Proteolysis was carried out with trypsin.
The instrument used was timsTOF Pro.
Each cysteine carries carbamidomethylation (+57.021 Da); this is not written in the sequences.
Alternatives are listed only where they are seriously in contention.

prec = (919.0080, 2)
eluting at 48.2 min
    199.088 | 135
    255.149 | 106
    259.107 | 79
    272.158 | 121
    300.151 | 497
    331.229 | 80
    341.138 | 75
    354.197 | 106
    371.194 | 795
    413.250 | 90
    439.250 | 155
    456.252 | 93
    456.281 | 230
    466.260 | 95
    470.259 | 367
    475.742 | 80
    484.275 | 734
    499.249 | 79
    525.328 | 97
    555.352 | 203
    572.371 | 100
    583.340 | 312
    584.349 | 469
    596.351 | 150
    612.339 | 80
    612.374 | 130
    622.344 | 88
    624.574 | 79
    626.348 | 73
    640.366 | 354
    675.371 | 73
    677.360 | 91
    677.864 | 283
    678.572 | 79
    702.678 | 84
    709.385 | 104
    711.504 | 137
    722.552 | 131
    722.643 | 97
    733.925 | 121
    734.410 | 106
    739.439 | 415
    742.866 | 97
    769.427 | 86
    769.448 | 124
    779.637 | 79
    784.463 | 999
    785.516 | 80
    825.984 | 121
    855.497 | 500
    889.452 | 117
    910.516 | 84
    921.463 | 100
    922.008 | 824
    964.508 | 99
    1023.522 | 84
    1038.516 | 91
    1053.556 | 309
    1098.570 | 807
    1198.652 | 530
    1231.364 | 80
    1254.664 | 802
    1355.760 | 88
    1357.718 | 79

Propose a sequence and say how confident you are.
DAIALVGVDQAPDAGLLAK [firm, 99%]

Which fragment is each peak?
331.229 → y3
572.371 → y6
784.463 → y8
855.497 → y9
1098.570 → y11
1254.664 → y13
677.360 → y14²⁺
733.925 → y15²⁺
769.427 → y16²⁺
825.984 → y17²⁺
300.151 → b3
371.194 → b4
484.275 → b5
583.340 → b6
640.366 → b7
739.439 → b8
1053.556 → b11
555.352 → y6-NH3
466.260 → b5-H2O
622.344 → b7-H2O
964.508 → b10-H2O
272.158 → a3
456.281 → a5
612.374 → a7